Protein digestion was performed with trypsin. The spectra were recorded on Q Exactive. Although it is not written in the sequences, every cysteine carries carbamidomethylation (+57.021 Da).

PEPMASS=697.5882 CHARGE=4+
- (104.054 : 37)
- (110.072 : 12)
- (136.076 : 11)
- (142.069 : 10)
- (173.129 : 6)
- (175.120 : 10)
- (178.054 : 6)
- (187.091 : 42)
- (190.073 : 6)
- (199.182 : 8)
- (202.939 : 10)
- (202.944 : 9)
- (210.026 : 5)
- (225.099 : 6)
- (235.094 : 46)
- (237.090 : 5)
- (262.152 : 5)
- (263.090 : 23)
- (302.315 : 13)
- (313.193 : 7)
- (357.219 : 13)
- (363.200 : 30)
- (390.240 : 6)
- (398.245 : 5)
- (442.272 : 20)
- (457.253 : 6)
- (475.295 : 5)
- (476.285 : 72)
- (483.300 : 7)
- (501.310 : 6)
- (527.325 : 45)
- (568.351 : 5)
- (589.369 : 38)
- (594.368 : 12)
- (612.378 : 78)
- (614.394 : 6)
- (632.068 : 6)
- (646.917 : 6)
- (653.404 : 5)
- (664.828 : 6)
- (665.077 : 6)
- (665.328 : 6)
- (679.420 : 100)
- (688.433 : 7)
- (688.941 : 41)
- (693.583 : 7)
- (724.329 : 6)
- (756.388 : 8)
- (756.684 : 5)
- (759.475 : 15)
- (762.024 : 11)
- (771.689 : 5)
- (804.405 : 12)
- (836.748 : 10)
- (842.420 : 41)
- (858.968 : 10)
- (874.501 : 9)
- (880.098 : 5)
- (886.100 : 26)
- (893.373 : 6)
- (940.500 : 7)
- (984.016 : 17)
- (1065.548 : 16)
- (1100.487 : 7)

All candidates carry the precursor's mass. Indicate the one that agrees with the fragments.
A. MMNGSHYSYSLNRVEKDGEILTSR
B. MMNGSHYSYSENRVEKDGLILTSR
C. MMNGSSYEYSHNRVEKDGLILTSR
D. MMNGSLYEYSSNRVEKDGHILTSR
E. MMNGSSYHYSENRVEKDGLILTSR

MMNGSHYSYSENRVEKDGLILTSR, listed as B. Matched b and y ions: 14 for A, 17 for B, 13 for C, 10 for D and 15 for E.

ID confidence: very high
Fragment matches:
imm. M: 104.05
imm. H: 110.07
imm. Y: 136.08
y1: 175.12
internal SH: 225.10
a2: 235.09
y2: 262.15
b2: 263.09
y3: 363.20
y4: 476.29
y5: 589.37
y22++++: 632.07
y23++++: 664.83
y23++++ isotope: 665.08
y23++++ 2nd isotope: 665.33
y19+++: 756.39
y7: 759.48
y21+++: 804.41
y22+++: 842.42
y15++: 858.97
y8: 874.50
y23+++: 886.10
b15++: 893.37
y16++: 940.50
y17++: 984.02
y18++: 1065.55